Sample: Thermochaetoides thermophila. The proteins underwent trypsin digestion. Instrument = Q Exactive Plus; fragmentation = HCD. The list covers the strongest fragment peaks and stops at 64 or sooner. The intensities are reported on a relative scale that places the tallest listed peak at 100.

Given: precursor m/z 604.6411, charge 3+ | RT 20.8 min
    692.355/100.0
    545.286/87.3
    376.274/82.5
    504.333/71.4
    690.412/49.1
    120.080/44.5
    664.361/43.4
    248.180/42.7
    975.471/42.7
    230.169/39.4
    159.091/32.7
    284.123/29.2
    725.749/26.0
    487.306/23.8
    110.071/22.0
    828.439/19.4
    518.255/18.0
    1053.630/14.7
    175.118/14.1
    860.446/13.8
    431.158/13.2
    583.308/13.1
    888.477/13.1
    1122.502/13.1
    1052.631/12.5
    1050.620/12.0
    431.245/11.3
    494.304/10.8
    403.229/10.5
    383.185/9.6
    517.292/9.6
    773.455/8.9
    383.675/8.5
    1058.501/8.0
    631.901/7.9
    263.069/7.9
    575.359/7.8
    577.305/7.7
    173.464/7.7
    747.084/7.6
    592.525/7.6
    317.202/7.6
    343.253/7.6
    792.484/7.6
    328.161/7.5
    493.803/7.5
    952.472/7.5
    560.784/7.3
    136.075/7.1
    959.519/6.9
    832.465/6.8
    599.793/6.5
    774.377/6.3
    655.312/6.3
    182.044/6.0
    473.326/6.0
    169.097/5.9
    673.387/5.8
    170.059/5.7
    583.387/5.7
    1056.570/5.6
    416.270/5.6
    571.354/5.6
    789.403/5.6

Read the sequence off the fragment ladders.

Taking the precursor at m/z 604.6411 with its charge of 3+, we get a neutral mass of 1810.901 Da.

Reading from the C-terminal end, the y series starts at water plus a proton (19.018):
y1 376.274: +357.256 = K(+229.16)
y2 504.333: +128.059 = Q
y3 690.412: +186.079 = W
y5 952.472: +262.060 = perhaps D + M(+15.99) (order unknown)
What remains between the final y ion and the whole peptide (MH+)? 859.44 = residues not identified by this step

b-ion series, N-terminus onward, starting at 1.007 (a proton):
b1 317.202: +316.195 = S with the terminal +229.16
b2 431.245: +114.043 = N
b3 545.286: +114.041 = N
b4 692.355: +147.069 = F
b5 789.403: +97.048 = P
b6 860.446: +71.043 = A
b7 975.471: +115.025 = D
b8 1122.502: +147.031 = M(+15.99)
MH+ - H2O - last b ion: 671.40 = residues not identified by this step

[TMT6plex]-SNNFPADM[Oxidation]WQK[TMT6plex] is the matched peptide, and its calculated mass is 1810.908 Da.

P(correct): 99%
Labelled peaks: 692.36 [b4], 545.29 [b3], 376.27 [y1], 504.33 [y2], 690.41 [y3], 120.08 [imm(F)], 664.36 [a4], 975.47 [b7], 230.17 [intact tag], 159.09 [imm(W)], 284.12 [int(PAD)], 487.31 [y2-NH3], 860.45 [b6], 431.16 [int(PADM[Oxidation])], 583.31 [precursor-CH4SO 3+], 888.48 [y5-CH4SO], 1122.50 [b8], 431.25 [b2], 517.29 [a3], 1058.50 [b8-CH4SO], 263.07 [int(DM[Oxidation])], 317.20 [b1], 952.47 [y5], 560.78 [y7 2+], 959.52 [y6-CH4SO], 169.10 [int(PA)], 673.39 [y3-NH3], 1056.57 [y7-CH4SO], 789.40 [b5]